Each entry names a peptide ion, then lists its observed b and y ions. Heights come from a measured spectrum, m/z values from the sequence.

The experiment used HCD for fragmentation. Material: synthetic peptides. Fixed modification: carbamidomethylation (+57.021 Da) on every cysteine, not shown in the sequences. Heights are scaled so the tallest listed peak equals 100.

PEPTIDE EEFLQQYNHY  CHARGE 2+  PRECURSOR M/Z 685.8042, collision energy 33
182.081	6	y1
259.092	100	b2
319.140	66	y2
406.161	31	b3
433.183	39	y3
483.227	2	y7^2
519.245	3	b4
596.246	37	y4
647.304	2	b5
724.305	31	y5
852.363	35	y6
965.448	37	y7
1112.516	22	y8

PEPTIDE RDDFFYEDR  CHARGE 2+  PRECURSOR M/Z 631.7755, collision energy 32
175.119	100	y1
272.135	19	b2
290.146	77	y2
341.153	2	b5^2
387.162	70	b3
419.188	3	y3
534.231	12	b4
582.252	8	y4
681.299	26	b5
729.320	10	y5
844.362	17	b6
876.389	49	y6
973.405	38	b7
991.416	18	y7
1088.432	45	b8
1106.443	22	y8

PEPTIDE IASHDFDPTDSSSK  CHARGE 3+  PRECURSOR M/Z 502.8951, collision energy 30
147.113	17	y1
185.128	24	b2
234.145	18	y2
321.177	13	y3
361.172	73	y7^2
393.674	25	b7^2
408.209	47	y4
409.219	17	b4
523.236	66	y5
524.246	26	b5
618.262	25	y11^2
624.284	60	y6
671.315	5	b6
697.297	39	y13^2
721.336	100	y7
786.342	85	b7
836.363	11	y8
983.432	4	y9
984.442	4	b9
1098.459	13	y10
1099.469	5	b10

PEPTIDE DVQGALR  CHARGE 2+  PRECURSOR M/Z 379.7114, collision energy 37
175.119	90	y1
208.634	2	y4^2
215.103	14	b2
288.203	27	y2
359.240	18	y3
416.262	100	y4
544.320	79	y5

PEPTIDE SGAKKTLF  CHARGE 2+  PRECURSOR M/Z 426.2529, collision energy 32
145.061	35	b2
166.086	100	y1
216.098	6	b3
279.170	9	y2
287.171	5	b6^2
343.713	14	b7^2
344.193	6	b4
354.226	15	y6^2
382.737	37	y7^2
472.288	18	b5
508.313	13	y4
573.336	24	b6
636.408	15	y5
686.420	20	b7
707.445	10	y6
764.466	4	y7

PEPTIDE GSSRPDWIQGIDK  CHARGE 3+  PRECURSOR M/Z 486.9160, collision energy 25
145.061	11	b2
147.113	11	y1
262.140	18	y2
280.656	11	y5^2
337.198	10	y6^2
375.224	5	y3
388.194	8	b4
393.680	28	b7^2
430.237	2	y7^2
432.245	73	y4
450.222	21	b8^2
514.251	8	b9^2
536.277	3	y9^2
542.762	1	b10^2
560.304	100	y5
600.274	25	b6
614.328	4	y10^2
657.844	73	y11^2
673.388	24	y6
701.360	2	y12^2
786.353	97	b7
859.467	3	y7
899.437	20	b8
1071.547	1	y9

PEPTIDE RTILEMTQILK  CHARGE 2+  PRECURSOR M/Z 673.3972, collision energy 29
147.113	54	y1
260.197	52	y2
373.281	17	y3
423.231	22	b7^2
431.739	13	y7^2
487.260	19	b8^2
543.802	14	b9^2
613.367	18	b5
744.407	27	b6
845.455	13	b7
973.514	100	b8
1086.598	99	b9
1189.686	12	y10
1199.682	67	b10

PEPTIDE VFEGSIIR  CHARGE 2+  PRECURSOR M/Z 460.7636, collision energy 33
175.119	19	y1
247.144	13	b2
288.203	6	y2
401.287	3	y3
411.229	1	y7^2
488.319	5	y4
545.341	58	y5
674.383	100	y6
821.452	40	y7

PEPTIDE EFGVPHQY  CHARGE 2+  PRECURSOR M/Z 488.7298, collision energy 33
182.081	9	y1
272.629	3	y4^2
277.118	4	b2
310.140	20	y2
334.140	5	b3
447.199	33	y3
544.251	100	y4
643.320	2	y5
700.341	15	y6
847.410	2	y7

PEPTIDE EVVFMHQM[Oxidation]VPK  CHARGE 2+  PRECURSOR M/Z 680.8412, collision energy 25
147.113	17	y1
229.118	57	b2
244.166	100	y2
328.187	30	b3
475.255	10	b4
490.269	11	y4
509.728	7	b8^2
517.252	41	y8^2
559.262	10	b9^2
566.786	60	y9^2
606.296	8	b5
616.320	15	y10^2
618.328	14	y5
743.354	9	b6
755.387	48	y6
871.413	9	b7
886.427	41	y7
1018.448	13	b8
1033.496	52	y8
1117.517	51	b9
1132.564	14	y9

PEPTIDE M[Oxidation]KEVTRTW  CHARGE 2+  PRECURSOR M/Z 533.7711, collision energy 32
205.097	3	y1
276.138	17	b2
306.145	4	y2
381.202	2	b6^2
405.180	14	b3
431.726	2	b7^2
460.253	9	y7^2
462.246	6	y3
504.249	4	b4
563.294	26	y4
662.362	56	y5
791.405	100	y6
919.500	13	y7

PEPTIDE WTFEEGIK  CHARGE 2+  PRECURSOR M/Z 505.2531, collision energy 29
147.113	29	y1
260.197	7	y2
288.134	19	b2
317.218	29	y3
361.690	1	y6^2
446.261	26	y4
564.245	3	b4
575.304	28	y5
722.372	100	y6
823.420	79	y7